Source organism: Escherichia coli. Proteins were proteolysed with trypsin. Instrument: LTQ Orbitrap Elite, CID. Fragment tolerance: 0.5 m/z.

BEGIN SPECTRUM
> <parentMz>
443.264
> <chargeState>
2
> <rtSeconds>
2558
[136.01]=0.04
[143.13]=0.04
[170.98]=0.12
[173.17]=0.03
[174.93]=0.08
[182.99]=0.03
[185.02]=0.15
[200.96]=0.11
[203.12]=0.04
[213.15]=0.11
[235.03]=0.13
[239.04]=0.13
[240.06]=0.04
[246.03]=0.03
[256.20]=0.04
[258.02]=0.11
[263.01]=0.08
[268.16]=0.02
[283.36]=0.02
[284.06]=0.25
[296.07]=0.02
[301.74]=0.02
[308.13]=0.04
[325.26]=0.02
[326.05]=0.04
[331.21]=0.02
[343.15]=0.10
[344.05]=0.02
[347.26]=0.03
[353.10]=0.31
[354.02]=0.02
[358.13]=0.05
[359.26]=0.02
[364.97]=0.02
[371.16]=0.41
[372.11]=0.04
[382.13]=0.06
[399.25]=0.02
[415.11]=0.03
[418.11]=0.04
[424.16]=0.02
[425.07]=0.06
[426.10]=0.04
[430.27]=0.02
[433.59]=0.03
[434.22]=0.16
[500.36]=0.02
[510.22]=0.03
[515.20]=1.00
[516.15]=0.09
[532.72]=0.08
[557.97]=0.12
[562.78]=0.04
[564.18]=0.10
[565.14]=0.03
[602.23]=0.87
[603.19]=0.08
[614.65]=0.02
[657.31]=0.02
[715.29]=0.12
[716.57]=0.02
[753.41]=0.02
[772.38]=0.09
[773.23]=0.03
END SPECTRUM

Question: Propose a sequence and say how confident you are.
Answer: LGISPATAR, 99%

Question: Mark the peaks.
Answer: 170.98 b2, 174.93 y1, 246.03 y2, 256.20 a3, 258.02 y5^2, 284.06 b3, 343.15 a4, 353.10 b4-H2O, 354.02 b4-H2O+i, 358.13 y7^2, 371.16 b4, 372.11 b4+i, 418.11 y4, 434.22 prec-H2O^2, 515.20 y5, 516.15 y5+i, 602.23 y6, 603.19 y6+i, 715.29 y7, 772.38 y8, 773.23 y8+i

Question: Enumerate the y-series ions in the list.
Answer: y1, y2, y4, y5, y6, y7 and y8.